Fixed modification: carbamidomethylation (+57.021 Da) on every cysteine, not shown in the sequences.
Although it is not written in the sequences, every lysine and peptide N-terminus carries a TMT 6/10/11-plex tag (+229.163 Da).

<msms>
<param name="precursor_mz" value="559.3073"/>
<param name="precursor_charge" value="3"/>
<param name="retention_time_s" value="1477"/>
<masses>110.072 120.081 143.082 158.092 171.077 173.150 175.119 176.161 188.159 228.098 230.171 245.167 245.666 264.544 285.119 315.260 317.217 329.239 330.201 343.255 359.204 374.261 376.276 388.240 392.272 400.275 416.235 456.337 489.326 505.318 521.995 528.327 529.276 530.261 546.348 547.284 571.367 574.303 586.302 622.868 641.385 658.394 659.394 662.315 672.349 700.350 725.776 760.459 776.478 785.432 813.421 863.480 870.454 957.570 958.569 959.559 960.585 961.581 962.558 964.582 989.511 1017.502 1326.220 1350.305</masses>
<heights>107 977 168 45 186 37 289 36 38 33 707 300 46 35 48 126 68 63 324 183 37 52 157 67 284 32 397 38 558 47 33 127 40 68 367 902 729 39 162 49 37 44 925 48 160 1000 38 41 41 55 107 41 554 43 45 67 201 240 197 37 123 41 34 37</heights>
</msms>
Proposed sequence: GEP[Oxidation]GNIGFP[Oxidation]GP[Oxidation]K, highly likely
Molecular formula: C69[13C]8H120N16[15N]2O23; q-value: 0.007; Species: Homo sapiens; Order not shown by the fragments: G1-E2
Explained peaks: 376.276 = y1, 489.326 = y2, 245.167 = y2²⁺, 546.348 = y3, 659.394 = y4, 330.201 = y4²⁺, 863.480 = y6, 416.235 = b2, 529.276 = b3, 586.302 = b4, 700.350 = b5, 813.421 = b6, 870.454 = b7, 1017.502 = b8, 641.385 = y4-H2O, 959.559 = y7-NH3, 388.240 = a2, 672.349 = a5, 785.432 = a6, 143.082 = int(P[Oxidation]G-CO), 171.077 = int(P[Oxidation]G), 285.119 = int(P[Oxidation]GN), 120.081 = immonium F, 230.171 = cleaved tag

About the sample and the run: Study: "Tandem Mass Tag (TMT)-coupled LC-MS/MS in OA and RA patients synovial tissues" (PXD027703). Taxonomy: Homo sapiens. Sample conditions: run type: fraction series; material: synovial tissue; mixed groups: rheumatoid arthritis pools and osteoarthritis pools; extract: high pH reversed-phase peptide fraction. Proteins were digested with trypsin. Spectra were recorded on Q Exactive using HCD fragmentation.